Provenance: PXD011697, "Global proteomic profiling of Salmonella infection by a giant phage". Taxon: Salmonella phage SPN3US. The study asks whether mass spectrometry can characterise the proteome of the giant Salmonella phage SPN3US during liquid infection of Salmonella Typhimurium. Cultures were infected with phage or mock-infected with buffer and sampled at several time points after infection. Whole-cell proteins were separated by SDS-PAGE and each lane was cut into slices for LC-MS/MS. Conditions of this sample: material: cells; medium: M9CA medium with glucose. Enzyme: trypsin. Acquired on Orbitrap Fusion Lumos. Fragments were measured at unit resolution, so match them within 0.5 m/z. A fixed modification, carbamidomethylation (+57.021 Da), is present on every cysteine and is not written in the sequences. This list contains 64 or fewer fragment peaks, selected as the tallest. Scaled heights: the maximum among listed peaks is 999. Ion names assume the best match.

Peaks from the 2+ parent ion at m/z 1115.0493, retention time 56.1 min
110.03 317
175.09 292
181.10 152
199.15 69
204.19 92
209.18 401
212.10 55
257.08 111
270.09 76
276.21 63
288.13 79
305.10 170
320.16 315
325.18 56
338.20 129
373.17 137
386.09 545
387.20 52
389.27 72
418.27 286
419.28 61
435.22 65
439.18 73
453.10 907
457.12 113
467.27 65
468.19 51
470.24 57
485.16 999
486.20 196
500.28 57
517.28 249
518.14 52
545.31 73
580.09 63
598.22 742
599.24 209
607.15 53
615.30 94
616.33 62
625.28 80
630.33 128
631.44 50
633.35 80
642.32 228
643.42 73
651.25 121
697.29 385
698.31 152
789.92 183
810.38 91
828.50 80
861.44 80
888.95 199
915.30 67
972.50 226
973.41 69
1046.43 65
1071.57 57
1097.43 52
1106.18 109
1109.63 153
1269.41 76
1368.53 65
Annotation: [(175.09, "y1"), (276.21, "y2"), (389.27, "y3"), (545.31, "y5"), (642.32, "y6"), (828.50, "y7"), (972.50, "y9"), (1109.63, "y10"), (1368.53, "y12"), (789.92, "y14²⁺"), (888.95, "y16²⁺"), (1046.43, "y19²⁺"), (209.18, "b2"), (338.20, "b3"), (453.10, "b4"), (651.25, "b6"), (861.44, "b8"), (470.24, "y4-H2O"), (625.28, "y6-NH3"), (810.38, "y7-H2O"), (320.16, "b3-H2O"), (435.22, "b4-H2O"), (633.35, "b6-H2O"), (181.10, "a2"), (1106.18, "p-H2O²⁺"), (643.42, "y6 iso1"), (973.41, "y9 iso1")]
ID: HAEDPTPIVCHGSWPGVITR (0.99)
Calculated mass: 2228.0797 Da
Mass error: +2.0 ppm
Observed mass: 2228.084 Da
Order not fixed by the main ion series: P5-T6, P7-I8, V9-C10, G12-S13, G16-V17